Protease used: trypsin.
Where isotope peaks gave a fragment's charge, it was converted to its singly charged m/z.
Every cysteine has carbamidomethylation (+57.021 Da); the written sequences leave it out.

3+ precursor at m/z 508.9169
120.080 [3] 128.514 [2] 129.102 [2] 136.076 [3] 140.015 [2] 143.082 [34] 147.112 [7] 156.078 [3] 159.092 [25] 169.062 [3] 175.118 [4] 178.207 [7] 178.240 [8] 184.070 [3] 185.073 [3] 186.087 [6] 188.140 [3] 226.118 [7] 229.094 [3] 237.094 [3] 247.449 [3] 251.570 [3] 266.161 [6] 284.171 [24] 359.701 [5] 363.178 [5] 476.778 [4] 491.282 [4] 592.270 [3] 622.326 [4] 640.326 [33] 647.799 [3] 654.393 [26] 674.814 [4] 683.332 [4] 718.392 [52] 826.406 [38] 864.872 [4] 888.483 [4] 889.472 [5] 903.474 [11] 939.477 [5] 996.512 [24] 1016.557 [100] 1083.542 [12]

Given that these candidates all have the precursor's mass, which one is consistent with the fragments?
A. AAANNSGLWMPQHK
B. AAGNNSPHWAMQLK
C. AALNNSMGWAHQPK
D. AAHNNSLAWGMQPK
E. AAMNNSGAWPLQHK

Choice A (AAANNSGLWMPQHK). Totals of matched b and y ions: 8 for A, 2 for B, 2 for C, 2 for D and 3 for E.

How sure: 99%
Fragment matches:
* 826.406 = y6
* 143.082 = b2
* 640.326 = y5
* 159.092 = imm. W
* 996.512 = y8
* 284.171 = y2
* 1083.542 = y9
* 226.118 = int(PQ)
* 147.112 = y1
* 266.161 = y2-H2O
* 186.087 = int(AN)
* 363.178 = int(PQH)
* 939.477 = y7
* 683.332 = y12-NH3++
* 647.799 = y11-NH3++
* 229.094 = int(NN)
* 129.102 = y1-H2O